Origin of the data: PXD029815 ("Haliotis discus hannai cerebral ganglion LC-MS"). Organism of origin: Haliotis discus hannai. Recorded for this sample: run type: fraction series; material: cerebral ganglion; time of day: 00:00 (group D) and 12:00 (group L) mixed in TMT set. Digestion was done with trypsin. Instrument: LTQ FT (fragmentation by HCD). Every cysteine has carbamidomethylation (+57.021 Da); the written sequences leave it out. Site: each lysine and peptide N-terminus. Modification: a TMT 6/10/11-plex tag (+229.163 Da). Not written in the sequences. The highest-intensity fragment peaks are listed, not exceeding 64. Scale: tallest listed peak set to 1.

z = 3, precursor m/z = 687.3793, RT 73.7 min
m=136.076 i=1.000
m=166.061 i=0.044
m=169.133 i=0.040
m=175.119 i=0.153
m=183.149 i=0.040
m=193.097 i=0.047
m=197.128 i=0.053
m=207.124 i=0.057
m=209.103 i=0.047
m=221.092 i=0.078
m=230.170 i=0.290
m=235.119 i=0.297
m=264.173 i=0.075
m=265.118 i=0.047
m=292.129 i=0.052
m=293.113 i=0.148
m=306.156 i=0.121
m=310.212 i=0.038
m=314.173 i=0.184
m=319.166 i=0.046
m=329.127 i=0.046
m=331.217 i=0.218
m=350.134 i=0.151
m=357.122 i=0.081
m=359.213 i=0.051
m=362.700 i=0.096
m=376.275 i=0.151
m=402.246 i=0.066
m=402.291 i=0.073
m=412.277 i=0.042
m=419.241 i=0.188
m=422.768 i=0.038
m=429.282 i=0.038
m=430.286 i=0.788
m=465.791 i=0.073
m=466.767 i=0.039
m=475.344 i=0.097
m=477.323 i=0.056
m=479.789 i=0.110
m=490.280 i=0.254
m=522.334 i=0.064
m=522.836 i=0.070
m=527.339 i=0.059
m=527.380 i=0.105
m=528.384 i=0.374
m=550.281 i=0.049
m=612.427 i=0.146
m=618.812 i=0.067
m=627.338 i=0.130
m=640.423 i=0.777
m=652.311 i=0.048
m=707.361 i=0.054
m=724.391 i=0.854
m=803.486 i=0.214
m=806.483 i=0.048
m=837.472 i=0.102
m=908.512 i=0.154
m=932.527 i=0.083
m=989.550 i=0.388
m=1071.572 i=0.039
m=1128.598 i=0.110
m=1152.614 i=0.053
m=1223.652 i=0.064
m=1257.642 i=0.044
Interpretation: TVPIYEGYALPHAIMR (prob. 0.99)
Molecular formula: C93[13C]4H151N22[15N]O24S
Monoisotopic mass: 2059.1128 Da
Precursor error: +1.6 ppm
Share of listed intensity explained: 81%
Backbone bonds with an ion: 15 of 15
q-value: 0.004
Protein match: Actin (Q6U1K1)
Neutral mass: 2059.116 Da
Peptide ends: one end was not made by the enzyme
Residues whose order the peaks leave open: none
Assigned peaks: {"imm Y": 136.076, "int(VP-CO)": 169.133, "y1": 175.119, "int(GY-CO)": 193.097, "int(VP)": 197.128, "int(PH-CO)": 207.124, "int(HA)": 209.103, "int(GY)": 221.092, "whole tag": 230.170, "int(PH)": 235.119, "int(YE-CO)": 265.118, "int(GYA)": 292.129, "int(YE)": 293.113, "y2": 306.156, "int(VPI)": 310.212, "y5^2+": 314.173, "b1": 331.217, "int(YEG)": 350.134, "y6^2+": 362.700, "a2": 402.291, "b2-H2O": 412.277, "y3": 419.241, "b2": 430.286, "y4": 490.280, "b3": 527.339, "int(PHAIM)": 550.281, "a4": 612.427, "y5": 627.338, "b4": 640.423, "y6-NH3": 707.361, "y6": 724.391, "b5": 803.486, "y7": 837.472, "y8": 908.512, "b6": 932.527, "b7": 989.550, "y9": 1071.572, "y10": 1128.598, "b8": 1152.614, "b9": 1223.652, "y11": 1257.642}